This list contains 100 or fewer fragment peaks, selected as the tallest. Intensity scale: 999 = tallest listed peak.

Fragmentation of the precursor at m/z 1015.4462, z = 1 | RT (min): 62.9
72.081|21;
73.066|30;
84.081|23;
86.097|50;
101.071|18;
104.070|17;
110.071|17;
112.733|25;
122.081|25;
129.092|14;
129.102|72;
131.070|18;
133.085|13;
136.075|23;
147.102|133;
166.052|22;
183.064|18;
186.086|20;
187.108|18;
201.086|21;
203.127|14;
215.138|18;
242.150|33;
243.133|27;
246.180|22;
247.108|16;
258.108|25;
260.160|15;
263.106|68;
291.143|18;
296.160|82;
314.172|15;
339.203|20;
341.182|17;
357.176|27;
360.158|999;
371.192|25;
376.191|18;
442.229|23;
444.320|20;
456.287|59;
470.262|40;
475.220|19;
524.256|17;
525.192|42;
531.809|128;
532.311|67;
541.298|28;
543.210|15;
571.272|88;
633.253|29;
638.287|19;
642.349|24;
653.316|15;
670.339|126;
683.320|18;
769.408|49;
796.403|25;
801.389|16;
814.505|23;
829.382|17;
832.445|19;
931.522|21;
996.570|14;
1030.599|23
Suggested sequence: YDYTIPPM[Oxidation] (0.95)
Chemical formula: C47H66N8O15S; Source protein: Deoxyuridine 5'-triphosphate nucleotidohydrolase, mitochondrial (DUT, P33316); Order taken from the database: Y1-T4
What each peak is:
166.052  y1
263.106  y2
360.158  y3
543.210  b4
296.160  y3-64
525.192  b4-18
638.287  b5-18
215.138  int(TI)
86.097  imm. L/I
136.075  imm. Y

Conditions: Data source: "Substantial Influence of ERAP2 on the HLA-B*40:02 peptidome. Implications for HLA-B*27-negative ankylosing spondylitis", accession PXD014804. Material from Homo sapiens was analysed. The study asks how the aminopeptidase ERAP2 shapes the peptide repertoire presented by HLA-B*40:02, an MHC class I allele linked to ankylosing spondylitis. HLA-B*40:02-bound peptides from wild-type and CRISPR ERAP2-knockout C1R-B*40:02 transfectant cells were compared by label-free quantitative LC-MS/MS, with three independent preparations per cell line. Experimental condition: strain: HMy2.C1R transfected with HLA-B*40:02; material: B lymphoblastoid cells; extract: HLA class I-bound peptides (W6/32 immunoaffinity, acid elution). Digestion enzyme: none used. The spectra come from Q Exactive, and fragmentation was by HCD.